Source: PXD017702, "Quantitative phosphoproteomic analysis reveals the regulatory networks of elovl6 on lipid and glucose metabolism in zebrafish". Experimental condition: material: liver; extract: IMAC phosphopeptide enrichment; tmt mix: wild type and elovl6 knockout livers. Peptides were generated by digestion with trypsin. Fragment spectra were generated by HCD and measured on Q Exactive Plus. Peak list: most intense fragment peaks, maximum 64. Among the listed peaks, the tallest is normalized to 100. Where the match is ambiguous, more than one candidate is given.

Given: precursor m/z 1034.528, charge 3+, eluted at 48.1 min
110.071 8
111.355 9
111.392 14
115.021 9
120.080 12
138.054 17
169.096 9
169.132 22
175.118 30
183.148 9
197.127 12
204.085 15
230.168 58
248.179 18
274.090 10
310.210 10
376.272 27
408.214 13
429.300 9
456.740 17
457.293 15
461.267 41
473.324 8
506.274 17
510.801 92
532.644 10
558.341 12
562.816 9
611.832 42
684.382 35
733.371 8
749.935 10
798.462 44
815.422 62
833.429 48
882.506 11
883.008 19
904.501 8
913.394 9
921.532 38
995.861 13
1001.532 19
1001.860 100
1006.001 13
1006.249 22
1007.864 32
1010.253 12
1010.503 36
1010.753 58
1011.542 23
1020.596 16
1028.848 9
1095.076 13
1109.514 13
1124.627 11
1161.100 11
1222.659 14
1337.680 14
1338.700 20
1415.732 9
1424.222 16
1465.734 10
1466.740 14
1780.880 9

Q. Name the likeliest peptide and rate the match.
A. [TMT6plex]-GGLTGS[Phospho]MPVLVDSLQDSDVPYK[TMT6plex]ER
Posterior probability: 98%

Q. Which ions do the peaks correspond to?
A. 169.132 = int(PV-CO), 175.118 = y1, 197.127 = int(PV), 230.168 = tag ion, 310.210 = int(PVL), 429.300 = a3, 457.293 = b3, 461.267 = y5²⁺, 510.801 = y6²⁺, 558.341 = b4, 611.832 = y8²⁺, 684.382 = b6-H3PO4, 733.371 = y10²⁺, 815.422 = b7-H3PO4, 833.429 = y12²⁺, 904.501 = y5-NH3, 913.394 = b7, 921.532 = y5, 1001.860 = parent-H3PO4³⁺, 1011.542 = b9-H3PO4, 1020.596 = y6, 1028.848 = parent-NH3³⁺, 1095.076 = y17²⁺, 1109.514 = b9, 1124.627 = b10-H3PO4, 1222.659 = y8, 1337.680 = y9, 1465.734 = y10, 1466.740 = y10 13C, 1780.880 = y13